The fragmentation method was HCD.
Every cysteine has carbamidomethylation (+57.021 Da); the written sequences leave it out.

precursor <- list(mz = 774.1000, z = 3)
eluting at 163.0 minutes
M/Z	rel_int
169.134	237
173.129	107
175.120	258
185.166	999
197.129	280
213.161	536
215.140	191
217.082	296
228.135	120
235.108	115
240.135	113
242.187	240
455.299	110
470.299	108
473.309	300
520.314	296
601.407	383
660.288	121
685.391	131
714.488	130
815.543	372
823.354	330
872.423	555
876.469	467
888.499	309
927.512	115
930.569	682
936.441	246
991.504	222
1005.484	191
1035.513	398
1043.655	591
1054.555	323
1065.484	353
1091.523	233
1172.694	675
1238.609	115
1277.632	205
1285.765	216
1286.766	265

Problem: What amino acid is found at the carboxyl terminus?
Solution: The residue is lysine (K).

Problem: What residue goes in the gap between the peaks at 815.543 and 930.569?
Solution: It works out to 115.026, which fits aspartate (D) (residue mass 115.027).

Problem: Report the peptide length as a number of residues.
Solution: 20 residues.

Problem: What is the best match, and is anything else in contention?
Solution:
  VLKEEASDYLELDTIKNLVK [confident]

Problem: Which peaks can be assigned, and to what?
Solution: a(2) = 185.166, y(8) = 930.569, y(10) = 1172.694, y(9) = 1043.655, b(8) = 872.423, b(2) = 213.161, b(9) = 1035.513, y(5) = 601.407, y(7) = 815.543, y(18)²⁺ = 1054.555, y(4) = 473.309, int DT = 217.082, int TI-H2O = 197.129, y(11) iso1 = 1286.766, int LK = 242.187, y(11) = 1285.765, b(11) = 1277.632, int TI = 215.140, y(6) = 714.488, int NL = 228.135, y(4)-H2O = 455.299, b(4) = 470.299

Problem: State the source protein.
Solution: Endoplasmin (HSP90B1, P14625), residues 250 to 269.

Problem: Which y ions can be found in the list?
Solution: y4, y5, y6, y7, y8, y9, y10, y11 and y18.

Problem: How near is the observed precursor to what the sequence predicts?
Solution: Expected m/z 774.0931; deviation +9.0 ppm.